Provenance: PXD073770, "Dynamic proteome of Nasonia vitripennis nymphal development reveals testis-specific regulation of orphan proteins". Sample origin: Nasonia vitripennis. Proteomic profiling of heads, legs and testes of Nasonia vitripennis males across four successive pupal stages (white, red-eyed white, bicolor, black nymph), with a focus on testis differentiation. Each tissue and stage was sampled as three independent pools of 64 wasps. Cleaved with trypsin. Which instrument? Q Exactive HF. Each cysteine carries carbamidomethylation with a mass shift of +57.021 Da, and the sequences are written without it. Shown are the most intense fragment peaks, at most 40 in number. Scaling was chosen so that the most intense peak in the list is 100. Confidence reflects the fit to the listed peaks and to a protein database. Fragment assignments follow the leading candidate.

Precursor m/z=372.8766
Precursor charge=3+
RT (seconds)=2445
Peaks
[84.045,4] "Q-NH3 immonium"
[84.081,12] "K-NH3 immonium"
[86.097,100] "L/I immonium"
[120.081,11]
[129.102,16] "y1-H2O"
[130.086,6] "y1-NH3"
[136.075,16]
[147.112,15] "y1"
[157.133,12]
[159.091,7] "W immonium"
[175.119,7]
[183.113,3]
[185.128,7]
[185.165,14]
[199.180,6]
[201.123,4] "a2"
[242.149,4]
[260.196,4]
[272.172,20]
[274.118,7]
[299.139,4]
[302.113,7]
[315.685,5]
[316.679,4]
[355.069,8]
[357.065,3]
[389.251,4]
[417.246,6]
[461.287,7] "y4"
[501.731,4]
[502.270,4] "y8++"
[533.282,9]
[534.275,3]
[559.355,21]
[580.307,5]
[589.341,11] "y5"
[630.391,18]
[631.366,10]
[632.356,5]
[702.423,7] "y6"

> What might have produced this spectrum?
{"LDWLQGTRK": 0.99}

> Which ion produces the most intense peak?
The identity of the m/z 86.097 peak is L/I immonium: the immonium ion of leucine or isoleucine.

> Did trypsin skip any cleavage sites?
The peptide has 1, after R8.

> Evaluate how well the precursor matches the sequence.
Referenced to the computed m/z of 372.8769, the error is -0.7 ppm.